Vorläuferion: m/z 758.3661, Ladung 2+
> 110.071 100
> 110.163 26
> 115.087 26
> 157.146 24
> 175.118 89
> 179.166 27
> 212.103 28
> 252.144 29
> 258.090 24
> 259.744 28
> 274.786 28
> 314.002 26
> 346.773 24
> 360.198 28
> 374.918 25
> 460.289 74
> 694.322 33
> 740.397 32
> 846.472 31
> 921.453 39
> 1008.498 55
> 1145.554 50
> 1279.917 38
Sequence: LPC[+57.0215]HSTTSGDATLR
How sure: 0.90
Mods: carbamidomethylation on C3; Mass error: +1.9 ppm; Intensity explained: 49%; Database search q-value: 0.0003; Source protein: Flagellar associated protein (CHLRE_03g199500v5, A0A2K3DZI2); Location: 390-403; Residues whose order the peaks leave open: L1-C3, T6-D10, A11-L13
Ion assignments: 110.071 [immonium H]; 175.118 [y1]; 258.090 [int. PC[+57.0215]]; 460.289 [y4]; 921.453 [y9]; 1008.498 [y10]; 1145.554 [y11]

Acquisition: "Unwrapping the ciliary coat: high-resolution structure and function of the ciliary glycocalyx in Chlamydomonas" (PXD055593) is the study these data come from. In terms of species, the sample is from Chlamydomonas reinhardtii. Conditions of this sample: strain: M32; genotype: wild type; material: isolated cilia. Cleavage enzyme: trypsin. The instrument was Q Exactive HF, and the fragmentation method was HCD.